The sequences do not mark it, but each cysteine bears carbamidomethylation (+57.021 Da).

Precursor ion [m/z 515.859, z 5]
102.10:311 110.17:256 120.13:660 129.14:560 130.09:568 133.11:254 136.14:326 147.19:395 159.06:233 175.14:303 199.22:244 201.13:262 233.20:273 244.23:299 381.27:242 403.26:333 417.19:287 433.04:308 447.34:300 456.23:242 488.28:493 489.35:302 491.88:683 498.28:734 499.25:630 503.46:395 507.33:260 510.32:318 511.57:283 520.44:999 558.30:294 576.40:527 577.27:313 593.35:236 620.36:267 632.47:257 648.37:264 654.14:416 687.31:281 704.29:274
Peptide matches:
#1 KKPYDFLLCEELGPYEHHTAK [0.99]
Mods: only the fixed ones
Elemental formula: C118H175N29O34S
Explained intensity: 37%
Cleavages seen: 7 of 20
Observed mass: 2574.259 Da
Order not shown by the fragments: K1-Y4, D5-L8, C9-L12, P14-E16, H18-A20
Peak labels:
102.10 311 unassigned
110.17 256 H immonium
120.13 660 F immonium
129.14 560 y1-H2O or b2^2
130.09 568 unassigned
133.11 254 unassigned
136.14 326 Y immonium
147.19 395 y1
159.06 233 unassigned
175.14 303 unassigned
199.22 244 unassigned
201.13 262 y2-NH3
233.20 273 unassigned
244.23 299 unassigned
381.27 242 unassigned
403.26 333 unassigned
417.19 287 unassigned
433.04 308 unassigned
447.34 300 unassigned
456.23 242 y4
488.28 493 unassigned
489.35 302 unassigned
491.88 683 y8^2
498.28 734 unassigned
499.25 630 unassigned
503.46 395 b8^2
507.33 260 unassigned
510.32 318 unassigned
511.57 283 unassigned
520.44 999 y9^2
558.30 294 unassigned
576.40 527 unassigned
577.27 313 unassigned
593.35 236 y5
620.36 267 unassigned
632.47 257 b5 or y11-H2O^2
648.37 264 unassigned
654.14 416 unassigned
687.31 281 y17^3
704.29 274 unassigned

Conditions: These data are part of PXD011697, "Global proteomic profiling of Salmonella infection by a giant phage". This sample is of Salmonella phage SPN3US origin. Recorded for this sample: material: cells; medium: M9CA medium with glucose. Peptides were produced with trypsin as the protease. Tandem mass spectra were obtained on Orbitrap Fusion Lumos. Expect fragment mass errors of up to 0.5 m/z.